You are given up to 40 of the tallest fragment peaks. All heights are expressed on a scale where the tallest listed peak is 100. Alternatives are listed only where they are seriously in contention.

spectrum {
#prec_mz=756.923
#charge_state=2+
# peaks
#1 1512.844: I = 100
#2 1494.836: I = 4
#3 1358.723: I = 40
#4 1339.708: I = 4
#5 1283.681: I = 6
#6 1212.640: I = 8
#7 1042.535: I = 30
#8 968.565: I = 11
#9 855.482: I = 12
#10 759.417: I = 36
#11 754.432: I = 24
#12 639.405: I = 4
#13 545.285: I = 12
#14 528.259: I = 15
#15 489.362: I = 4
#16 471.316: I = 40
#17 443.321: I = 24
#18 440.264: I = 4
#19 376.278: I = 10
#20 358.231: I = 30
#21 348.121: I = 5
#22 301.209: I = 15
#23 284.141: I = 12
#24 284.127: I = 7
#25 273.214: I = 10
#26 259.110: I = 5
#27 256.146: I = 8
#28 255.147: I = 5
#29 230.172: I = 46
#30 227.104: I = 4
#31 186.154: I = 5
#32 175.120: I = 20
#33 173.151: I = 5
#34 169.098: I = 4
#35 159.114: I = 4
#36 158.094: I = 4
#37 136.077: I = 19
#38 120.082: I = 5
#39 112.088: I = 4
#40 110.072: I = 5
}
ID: (tmt)-AGLPADTLPWSR
Confidence in the match: firm
Modified residues: a TMT 6/10/11-plex tag on the N-terminus
Formula: C66[13C]4H110N17[15N]O19
Calculated monoisotopic mass: 1511.8299 Da
Backbone bonds with an ion: 8 of 11
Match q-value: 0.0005
From protein: Class I SAM-dependent methyltransferase (H16_A2803, Q0K7Y9)
Location: 390-401
Organism: Cupriavidus necator
Precursor neutral mass: 1511.831 Da
Labelled peaks:
m/z 175.120: y1
m/z 545.285: y4
m/z 759.417: y6
m/z 1042.535: y9
m/z 1212.640: y11
m/z 301.209: b1
m/z 358.231: b2
m/z 471.316: b3
m/z 639.405: b5
m/z 754.432: b6
m/z 855.482: b7
m/z 968.565: b8
m/z 158.094: y1-NH3
m/z 528.259: y4-NH3
m/z 273.214: a1
m/z 443.321: a3
m/z 1512.844: prec
m/z 169.098: int PA
m/z 256.146: int PW-CO
m/z 284.127: int PAD
m/z 284.141: int PW
m/z 112.088: imm. R-NH3
m/z 230.172: cleaved tag

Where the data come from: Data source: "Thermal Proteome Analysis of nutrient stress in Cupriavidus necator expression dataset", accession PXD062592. This one is from Cupriavidus necator H16. Conditions of this sample: strain: H16; material: cells. Protein digestion was performed with trypsin. Recorded on Q Exactive. The peak lists were processed by MaxQuant, which moves fragments of known charge to their 1+ m/z.